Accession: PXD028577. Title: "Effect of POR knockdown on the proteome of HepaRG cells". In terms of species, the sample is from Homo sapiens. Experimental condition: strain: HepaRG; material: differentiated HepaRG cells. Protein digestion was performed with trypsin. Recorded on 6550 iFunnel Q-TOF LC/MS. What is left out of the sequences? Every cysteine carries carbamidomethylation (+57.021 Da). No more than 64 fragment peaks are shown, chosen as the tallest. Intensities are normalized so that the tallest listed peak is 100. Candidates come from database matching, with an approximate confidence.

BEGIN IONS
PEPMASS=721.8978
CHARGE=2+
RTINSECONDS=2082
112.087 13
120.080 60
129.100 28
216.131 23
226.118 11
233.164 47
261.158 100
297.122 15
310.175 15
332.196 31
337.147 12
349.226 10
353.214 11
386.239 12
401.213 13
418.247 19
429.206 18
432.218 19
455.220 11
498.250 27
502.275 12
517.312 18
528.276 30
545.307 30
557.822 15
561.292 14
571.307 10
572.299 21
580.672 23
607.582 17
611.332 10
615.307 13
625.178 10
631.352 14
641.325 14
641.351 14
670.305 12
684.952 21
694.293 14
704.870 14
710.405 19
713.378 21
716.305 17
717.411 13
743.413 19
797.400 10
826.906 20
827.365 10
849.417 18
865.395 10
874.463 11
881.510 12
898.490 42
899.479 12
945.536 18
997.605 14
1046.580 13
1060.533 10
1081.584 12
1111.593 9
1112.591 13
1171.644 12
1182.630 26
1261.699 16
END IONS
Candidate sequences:
#1 FLANVSTVLTSKY (99%)
Modifications: none
Formula: C67H107N15O20
Theoretical neutral mass: 1441.7817 Da
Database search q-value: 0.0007
Organism: Bos taurus
Order taken from the database: F1-L2, N4-V5, S6-T7
Ions assigned:
mz,ion
310.175,y2
498.250,y4
611.332,y5
710.405,y6
898.490,y8
1111.593,y10
1182.630,y11
261.158,b2
332.196,b3
545.307,b5
945.536,b9
1046.580,b10
1261.699,b12
631.352,b12^2
429.206,b4-NH3
528.276,b5-NH3
615.307,b6-NH3
233.164,a2
517.312,a5
713.378,parent-NH3^2
120.080,Imm-F